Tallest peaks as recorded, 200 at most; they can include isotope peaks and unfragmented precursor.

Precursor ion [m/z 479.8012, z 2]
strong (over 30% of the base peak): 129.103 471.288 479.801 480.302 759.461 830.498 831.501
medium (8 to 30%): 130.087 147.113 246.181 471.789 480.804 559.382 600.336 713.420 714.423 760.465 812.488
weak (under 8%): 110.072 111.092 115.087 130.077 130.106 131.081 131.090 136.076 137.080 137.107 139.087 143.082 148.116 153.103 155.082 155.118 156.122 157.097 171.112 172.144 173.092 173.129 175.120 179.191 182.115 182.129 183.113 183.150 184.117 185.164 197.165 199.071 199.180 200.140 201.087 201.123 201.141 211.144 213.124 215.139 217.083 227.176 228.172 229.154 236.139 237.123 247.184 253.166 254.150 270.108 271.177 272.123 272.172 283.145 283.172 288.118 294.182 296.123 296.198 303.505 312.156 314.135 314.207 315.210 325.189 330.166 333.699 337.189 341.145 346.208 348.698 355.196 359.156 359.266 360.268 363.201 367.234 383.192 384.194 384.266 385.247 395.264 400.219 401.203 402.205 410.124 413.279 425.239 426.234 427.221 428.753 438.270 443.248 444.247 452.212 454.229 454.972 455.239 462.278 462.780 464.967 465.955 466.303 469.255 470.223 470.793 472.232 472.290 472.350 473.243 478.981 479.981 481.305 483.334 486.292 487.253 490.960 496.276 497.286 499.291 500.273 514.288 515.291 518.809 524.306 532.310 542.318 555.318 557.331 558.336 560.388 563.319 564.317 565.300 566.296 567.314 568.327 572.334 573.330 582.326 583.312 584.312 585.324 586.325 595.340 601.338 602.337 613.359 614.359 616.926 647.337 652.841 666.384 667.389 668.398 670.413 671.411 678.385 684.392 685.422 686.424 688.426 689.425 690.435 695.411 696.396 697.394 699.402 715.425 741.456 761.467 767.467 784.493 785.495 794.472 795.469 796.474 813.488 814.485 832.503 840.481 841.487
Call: KAAESLLVK
Match probability: 99%
Elemental formula: C43H79N11O13 | Calculated mass: 957.5859 Da | Bond coverage: 8 of 8 | Protein: SHC-transforming protein 4 (SHC4, Q6S5L8) | Protein positions: 534-542 | Taxon: Homo sapiens | Measured neutral mass: 957.588 Da | Residues the ladder does not order: none
Ions assigned:
115.087,internal-AA-CO
129.103,y1-H2O
130.087,y1-NH3
130.106,y1-H2O iso1
131.090,y1-NH3 iso1
143.082,internal-AA
147.113,y1
148.116,y1 iso1
172.144,a2
173.092,internal-AE-CO
173.129,internal-SL-CO
182.129,b2-H2O
183.113,b2-NH3
184.117,b2-NH3 iso1
199.071,internal-ES-H2O
199.180,internal-LL-CO
200.140,b2
201.087,internal-AE
201.123,internal-SL
201.141,b2 iso1
217.083,internal-ES
227.176,internal-LL
228.172,y2-H2O
229.154,y2-NH3
246.181,y2
247.184,y2 iso1
253.166,b3-H2O
254.150,b3-NH3
270.108,internal-AES-H2O
271.177,b3
272.123,internal-AAE
288.118,internal-AES
296.198,internal-SLL-H2O
312.156,internal-ESL-H2O
314.207,internal-SLL
315.210,internal-SLL iso1
330.166,internal-ESL
348.698,b7-NH3 2+
359.156,internal-AAES
359.266,y3
360.268,y3 iso1
383.192,b4-NH3
384.194,b4-NH3 iso1
400.219,b4
401.203,internal-AESL
402.205,internal-AESL iso1
413.279,internal-SLLV
443.248,internal-ESLL
470.223,b5-NH3
470.793,prec-H2O 2+
471.288,prec-NH3 2+
471.789,prec-NH3 2+ iso1
472.290,prec-NH3 2+ iso2
472.350,y4
479.801,prec 2+
480.302,prec 2+ iso1
480.804,prec 2+ iso2
481.305,prec 2+ iso3
487.253,b5
559.382,y5
560.388,y5 iso1
582.326,b6-H2O
583.312,b6-NH3
584.312,b6-NH3 iso1
600.336,b6
601.338,b6 iso1
602.337,b6 iso2
670.413,y6-H2O
671.411,y6-H2O iso1
685.422,a7
686.424,a7 iso1
688.426,y6
689.425,y6 iso1
695.411,b7-H2O
696.396,b7-NH3
697.394,b7-NH3 iso1
713.420,b7
714.423,b7 iso1
715.425,b7 iso2
741.456,y7-H2O
759.461,y7
760.465,y7 iso1
761.467,y7 iso2
784.493,a8
785.495,a8 iso1
794.472,b8-H2O
795.469,b8-NH3
796.474,b8-NH3 iso1
812.488,b8
813.488,b8 iso1
814.485,b8 iso2
830.498,y8
831.501,y8 iso1
832.503,y8 iso2

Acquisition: Biological source: Homo sapiens. Protease for the digest: trypsin. Fragmented using HCD.